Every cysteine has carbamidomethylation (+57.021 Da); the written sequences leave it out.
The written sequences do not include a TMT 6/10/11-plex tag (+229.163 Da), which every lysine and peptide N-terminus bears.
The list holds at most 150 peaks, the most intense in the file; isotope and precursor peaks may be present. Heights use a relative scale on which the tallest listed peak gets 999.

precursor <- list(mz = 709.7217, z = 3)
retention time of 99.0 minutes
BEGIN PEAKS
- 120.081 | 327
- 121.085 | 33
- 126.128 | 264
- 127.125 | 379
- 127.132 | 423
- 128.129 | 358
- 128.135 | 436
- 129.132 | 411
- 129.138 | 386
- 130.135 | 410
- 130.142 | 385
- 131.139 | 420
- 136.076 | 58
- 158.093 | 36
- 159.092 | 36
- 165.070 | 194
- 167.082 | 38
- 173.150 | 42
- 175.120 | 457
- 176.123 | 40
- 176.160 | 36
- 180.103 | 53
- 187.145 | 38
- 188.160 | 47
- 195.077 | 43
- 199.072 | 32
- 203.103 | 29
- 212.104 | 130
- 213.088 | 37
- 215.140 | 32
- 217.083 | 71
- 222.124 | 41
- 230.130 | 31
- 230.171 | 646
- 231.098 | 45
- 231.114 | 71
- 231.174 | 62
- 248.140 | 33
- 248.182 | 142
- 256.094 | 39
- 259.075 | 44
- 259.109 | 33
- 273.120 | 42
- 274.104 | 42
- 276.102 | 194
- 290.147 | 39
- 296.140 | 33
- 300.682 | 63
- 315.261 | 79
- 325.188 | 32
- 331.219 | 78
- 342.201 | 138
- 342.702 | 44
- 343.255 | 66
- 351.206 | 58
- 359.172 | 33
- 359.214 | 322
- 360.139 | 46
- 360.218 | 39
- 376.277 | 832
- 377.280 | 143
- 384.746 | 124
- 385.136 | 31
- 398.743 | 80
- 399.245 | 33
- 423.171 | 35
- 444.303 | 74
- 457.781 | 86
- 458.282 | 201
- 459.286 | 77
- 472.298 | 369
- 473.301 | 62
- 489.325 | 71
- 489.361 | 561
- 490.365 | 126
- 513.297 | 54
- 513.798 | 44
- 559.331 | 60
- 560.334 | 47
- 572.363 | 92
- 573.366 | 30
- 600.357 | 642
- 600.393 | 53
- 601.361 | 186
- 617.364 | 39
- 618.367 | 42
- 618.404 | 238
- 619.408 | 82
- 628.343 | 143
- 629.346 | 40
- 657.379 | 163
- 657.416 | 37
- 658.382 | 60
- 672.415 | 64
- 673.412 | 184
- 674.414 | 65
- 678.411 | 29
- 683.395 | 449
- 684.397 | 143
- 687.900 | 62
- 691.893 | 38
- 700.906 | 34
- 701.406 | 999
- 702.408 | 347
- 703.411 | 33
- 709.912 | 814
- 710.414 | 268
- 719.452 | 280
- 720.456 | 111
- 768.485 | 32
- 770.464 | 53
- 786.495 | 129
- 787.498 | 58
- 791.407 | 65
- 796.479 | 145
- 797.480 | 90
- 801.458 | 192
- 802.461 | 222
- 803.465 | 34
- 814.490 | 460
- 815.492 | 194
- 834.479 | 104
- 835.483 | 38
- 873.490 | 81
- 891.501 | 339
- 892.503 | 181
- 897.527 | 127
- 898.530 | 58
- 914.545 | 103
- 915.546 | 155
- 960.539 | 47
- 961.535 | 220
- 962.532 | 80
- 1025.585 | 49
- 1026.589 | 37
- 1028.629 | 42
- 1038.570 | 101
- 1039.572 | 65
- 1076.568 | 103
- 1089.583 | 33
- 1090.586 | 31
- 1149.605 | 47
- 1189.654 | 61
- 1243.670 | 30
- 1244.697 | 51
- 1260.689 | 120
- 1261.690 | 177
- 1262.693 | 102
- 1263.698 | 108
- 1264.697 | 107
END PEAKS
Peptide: EIQTIM(ox)QFGDTEIK
Posterior probability: 0.99
Not ruled out: none found
PTMs: oxidation on M6
Mass error: +4.6 ppm
Share of listed intensity explained: 67%
Bond coverage: 12 of 13
Protein's organism: Mus musculus
Order not fixed by the main ion series: M6-Q7
Peak assignments:
120.081,Imm-F
121.085,Imm-F iso1
126.128,reporter ion
127.125,reporter ion
127.132,reporter ion
128.129,reporter ion
128.135,reporter ion
129.132,reporter ion
129.138,reporter ion
130.135,reporter ion
130.142,reporter ion
131.139,reporter ion
187.145,int(TI-CO)
199.072,int(DT-H2O)
203.103,int(TE-CO)
213.088,int(TE-H2O)
215.140,int(TI)
217.083,int(DT)
230.171,cleaved tag
231.098,int(TE)
231.174,cleaved tag iso1
256.094,int(GDT-H2O)
274.104,int(GDT)
276.102,int(M(ox)Q)
331.219,a1
359.214,b1
360.218,b1 iso1
376.277,y1
377.280,y1 iso1
423.171,int(M(ox)QF)
444.303,a2
472.298,b2
473.301,b2 iso1
489.361,y2
490.365,y2 iso1
572.363,a3
573.366,a3 iso1
600.357,b3
600.393,y3-H2O
601.361,b3 iso1
618.404,y3
619.408,y3 iso1
673.412,a4
674.414,a4 iso1
683.395,b4-H2O
684.397,b4-H2O iso1
701.406,b4
702.408,b4 iso1
703.411,b4 iso2
719.452,y4
720.456,y4 iso1
786.495,a5
787.498,a5 iso1
796.479,b5-H2O
797.480,b5-H2O iso1
814.490,b5
815.492,b5 iso1
834.479,y5
835.483,y5 iso1
873.490,y6-H2O
891.501,y6
892.503,y6 iso1
897.527,b6-CH4SO
898.530,b6-CH4SO iso1
1025.585,b7-CH4SO
1026.589,b7-CH4SO iso1
1038.570,y7
1039.572,y7 iso1
1089.583,b7
1090.586,b7 iso1
1149.605,y8-NH3
Probably co-isolated: IDTIEIITDR, charge 2, m/z 709.41; its peaks: y1 175.120, y2 290.147, b2 458.282, b3 559.331, y5 617.364, b4 672.415, b5 801.458, b6 914.545, y8 960.539

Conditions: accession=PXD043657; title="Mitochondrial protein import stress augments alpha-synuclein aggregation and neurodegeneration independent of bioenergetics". The sample was sourced from Mus musculus. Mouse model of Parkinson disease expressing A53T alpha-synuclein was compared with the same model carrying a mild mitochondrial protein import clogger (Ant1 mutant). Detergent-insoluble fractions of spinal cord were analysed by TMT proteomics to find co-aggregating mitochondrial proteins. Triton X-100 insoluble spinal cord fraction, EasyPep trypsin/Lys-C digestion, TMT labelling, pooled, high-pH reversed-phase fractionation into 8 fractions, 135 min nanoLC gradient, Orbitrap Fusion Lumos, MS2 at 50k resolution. Digestion: trypsin. The instrument in this experiment was Orbitrap Fusion Lumos.